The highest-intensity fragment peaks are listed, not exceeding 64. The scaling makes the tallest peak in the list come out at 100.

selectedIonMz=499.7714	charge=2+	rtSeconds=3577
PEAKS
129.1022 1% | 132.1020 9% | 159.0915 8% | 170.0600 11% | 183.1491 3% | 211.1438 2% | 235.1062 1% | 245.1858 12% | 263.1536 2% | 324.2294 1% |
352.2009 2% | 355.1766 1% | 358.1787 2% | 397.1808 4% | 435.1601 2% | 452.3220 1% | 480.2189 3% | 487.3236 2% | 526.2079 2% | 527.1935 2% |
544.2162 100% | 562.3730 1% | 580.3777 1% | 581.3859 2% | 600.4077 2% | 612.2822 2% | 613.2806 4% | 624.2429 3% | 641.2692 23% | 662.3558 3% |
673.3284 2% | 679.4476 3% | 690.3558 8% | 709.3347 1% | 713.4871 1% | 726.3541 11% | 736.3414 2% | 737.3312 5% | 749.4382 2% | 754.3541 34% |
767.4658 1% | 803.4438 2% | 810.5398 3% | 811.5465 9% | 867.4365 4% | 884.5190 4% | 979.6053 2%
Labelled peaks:
y1+ 132.10
y2+ 245.19
b5+ 544.22
b6+ 641.27
b7+ 754.35
b8+ 867.44
b5-CH4SO+ 480.22
b5-H2O+ 526.21
b5-NH3+ 527.19
b6-NH3+ 624.24
b7-CH4SO+ 690.36
b7-H2O+ 736.34
b7-NH3+ 737.33
b8-CH4SO+ 803.44
a7+ 726.35
int PL-CO 183.15
int PL 211.14
int PLL 324.23
int PQGN 397.18
Proposed sequence: M(+15.99)PQGNPLLL
Est. probability: 99%
Modifications: oxidation on M1
Molecular formula: C44H75N11O13S
Calculated mass: 997.5267 Da
Mass error: +1.6 ppm
Intensity explained: 75%
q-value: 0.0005
Source protein: Sorting nexin-8 (SNX8, Q9Y5X2)
Position in protein: 56-64
Precursor neutral mass: 997.528 Da
Order not shown by the fragments: M1-N5

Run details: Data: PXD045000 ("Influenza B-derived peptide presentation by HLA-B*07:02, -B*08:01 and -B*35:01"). Sample from Homo sapiens. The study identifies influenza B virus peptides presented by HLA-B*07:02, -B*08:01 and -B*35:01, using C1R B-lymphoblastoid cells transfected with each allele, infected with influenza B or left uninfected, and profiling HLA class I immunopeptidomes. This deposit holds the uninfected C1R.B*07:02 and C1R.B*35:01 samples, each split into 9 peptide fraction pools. Sample details: strain: C1R.B*07:02; material: B-lymphoblastoid cells; genotype: transfected with HLA-B*07:02; treatment: uninfected; extract: HLA class I peptides immunopurified with W6/32 antibody; fraction: pool 5. Keep in mind that nobody digested this sample with a protease before measuring it. The data come from Q Exactive.